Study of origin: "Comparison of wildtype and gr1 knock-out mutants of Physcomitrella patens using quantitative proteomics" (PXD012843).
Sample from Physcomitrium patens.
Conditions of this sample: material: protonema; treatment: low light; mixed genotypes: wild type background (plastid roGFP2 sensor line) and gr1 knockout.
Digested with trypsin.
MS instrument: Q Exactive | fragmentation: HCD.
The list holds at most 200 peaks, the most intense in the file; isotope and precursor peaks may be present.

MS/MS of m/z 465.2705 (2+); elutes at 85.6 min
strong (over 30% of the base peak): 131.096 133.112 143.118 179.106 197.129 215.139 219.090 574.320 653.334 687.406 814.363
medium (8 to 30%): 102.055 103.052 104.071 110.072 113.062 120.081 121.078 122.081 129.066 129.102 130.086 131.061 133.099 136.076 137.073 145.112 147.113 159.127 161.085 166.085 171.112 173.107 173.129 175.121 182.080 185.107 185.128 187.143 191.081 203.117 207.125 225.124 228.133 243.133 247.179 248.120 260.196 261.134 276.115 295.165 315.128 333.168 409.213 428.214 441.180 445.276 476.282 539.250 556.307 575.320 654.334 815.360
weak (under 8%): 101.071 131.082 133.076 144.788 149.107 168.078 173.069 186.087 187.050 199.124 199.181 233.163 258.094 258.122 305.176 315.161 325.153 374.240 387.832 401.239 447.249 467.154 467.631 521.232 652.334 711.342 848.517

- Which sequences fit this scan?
  EIIEANLK [99%]

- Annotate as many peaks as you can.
  102.055: a1, 129.102: y1-H2O, 130.086: y1-NH3, 147.113: y1, 215.139: a2, 225.124: b2-H2O, 243.133: b2, 260.196: y2, 315.128: internal EAN, 374.240: y3, 428.214: internal IEAN, 445.276: y4, 556.307: b5, 574.320: y5, 575.320: y5 M+1, 652.334: b6-H2O, 687.406: y6

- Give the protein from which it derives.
  Thioredoxin reductase (LOC112276002, A9U311), residues 566 to 573.